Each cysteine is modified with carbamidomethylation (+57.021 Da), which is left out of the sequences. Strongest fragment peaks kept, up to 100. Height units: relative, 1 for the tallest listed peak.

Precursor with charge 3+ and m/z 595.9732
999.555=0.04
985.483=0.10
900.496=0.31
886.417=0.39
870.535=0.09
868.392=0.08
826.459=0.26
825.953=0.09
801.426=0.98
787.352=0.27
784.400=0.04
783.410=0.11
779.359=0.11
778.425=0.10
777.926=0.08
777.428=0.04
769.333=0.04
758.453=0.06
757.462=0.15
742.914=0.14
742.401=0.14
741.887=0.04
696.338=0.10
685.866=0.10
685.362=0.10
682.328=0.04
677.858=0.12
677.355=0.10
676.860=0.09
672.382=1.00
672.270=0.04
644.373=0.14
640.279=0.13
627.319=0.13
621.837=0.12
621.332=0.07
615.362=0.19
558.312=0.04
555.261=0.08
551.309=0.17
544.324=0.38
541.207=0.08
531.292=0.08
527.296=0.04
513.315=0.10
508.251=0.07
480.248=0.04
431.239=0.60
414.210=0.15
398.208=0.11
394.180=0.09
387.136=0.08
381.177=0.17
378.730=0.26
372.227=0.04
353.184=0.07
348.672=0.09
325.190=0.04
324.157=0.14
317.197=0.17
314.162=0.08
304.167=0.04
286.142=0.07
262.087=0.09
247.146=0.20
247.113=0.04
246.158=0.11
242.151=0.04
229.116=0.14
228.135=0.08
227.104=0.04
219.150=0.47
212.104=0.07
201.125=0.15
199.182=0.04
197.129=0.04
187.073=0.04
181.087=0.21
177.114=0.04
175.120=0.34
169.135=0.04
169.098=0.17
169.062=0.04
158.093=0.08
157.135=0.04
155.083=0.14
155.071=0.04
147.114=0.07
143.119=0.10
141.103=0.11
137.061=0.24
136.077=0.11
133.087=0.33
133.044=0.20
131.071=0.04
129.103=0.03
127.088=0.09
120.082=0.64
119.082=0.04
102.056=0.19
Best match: FVGPPECVVEGALNAAR
Match confidence: firm, 99%
Not ruled out: none found
Formula: C78H124N22O24S
Monoisotopic mass: 1784.8880 Da
Matched intensity: 57%
Protein: Formimidoyltransferase-cyclodeaminase (FTCD, O95954)
Species: Homo sapiens
Assignments: 175.120 = y1 | 246.158 = y2 | 317.197 = y3 | 431.239 = y4 | 544.324 = y5 | 615.362 = y6 | 672.382 = y7 | 801.426 = y8 | 900.496 = y9 | 999.555 = y10 | 247.146 = b2 | 304.167 = b3 | 627.319 = b6 | 787.352 = b7 | 886.417 = b8 | 985.483 = b9 | 158.093 = y1-NH3 | 414.210 = y4-NH3 | 527.296 = y5-NH3 | 783.410 = y8-H2O | 784.400 = y8-NH3 | 769.333 = b7-H2O | 219.150 = a2 | 127.088 = int GP-CO | 155.083 = int GP | 169.062 = int EG-H2O | 187.073 = int EG | 227.104 = int PE | 228.135 = int LN | 242.151 = int GAL | 286.142 = int VEG | 324.157 = int PPE | 381.177 = int GPPE | 387.136 = int PEC | 682.328 = int PPECVV | 102.056 = imm(E) | 120.082 = imm(F) | 133.044 = imm(C(cam))

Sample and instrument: Origin (species): Homo sapiens. The sample: method: Q Exactive, LC-MS/MS. The fragments were produced by HCD.